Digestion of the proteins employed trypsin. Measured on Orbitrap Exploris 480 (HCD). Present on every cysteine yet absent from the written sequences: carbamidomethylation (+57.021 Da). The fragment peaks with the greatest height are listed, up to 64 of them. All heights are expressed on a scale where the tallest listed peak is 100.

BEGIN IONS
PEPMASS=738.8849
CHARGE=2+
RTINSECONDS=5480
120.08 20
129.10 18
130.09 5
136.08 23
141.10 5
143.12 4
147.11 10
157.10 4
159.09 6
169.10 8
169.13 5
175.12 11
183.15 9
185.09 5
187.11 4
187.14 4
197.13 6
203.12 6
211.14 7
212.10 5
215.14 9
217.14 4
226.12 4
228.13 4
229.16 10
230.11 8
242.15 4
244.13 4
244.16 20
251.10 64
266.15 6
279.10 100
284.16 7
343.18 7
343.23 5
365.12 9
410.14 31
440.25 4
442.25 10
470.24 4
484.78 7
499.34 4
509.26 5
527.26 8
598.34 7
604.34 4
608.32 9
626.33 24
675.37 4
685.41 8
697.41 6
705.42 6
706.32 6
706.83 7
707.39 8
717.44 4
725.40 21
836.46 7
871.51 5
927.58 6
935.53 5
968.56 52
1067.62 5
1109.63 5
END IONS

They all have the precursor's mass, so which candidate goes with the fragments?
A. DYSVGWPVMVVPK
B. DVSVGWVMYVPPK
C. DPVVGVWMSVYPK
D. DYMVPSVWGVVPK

The answer is DYMVPSVWGVVPK, option D.

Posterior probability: 99%
Peaks accounted for: 129.10: y1-H2O+ | 130.09: y1-NH3+ | 136.08: Imm-Y | 147.11: y1+ | 157.10: GV internal | 159.09: Imm-W | 169.10: SV-H2O internal | 169.13: VP-CO internal | 185.09: PS internal | 187.11: SV internal | 197.13: VP internal | 244.16: y2+ | 251.10: a2+ | 266.15: VPS-H2O internal | 279.10: b2+ | 284.16: VPS internal | 343.18: VWG internal | 343.23: y3+ | 410.14: b3+ | 442.25: VWGV internal | 470.24: PSVW internal | 484.78: y9++ | 527.26: PSVWG internal | 626.33: PSVWGV internal | 871.51: y8+ | 968.56: y9+ | 1067.62: y10+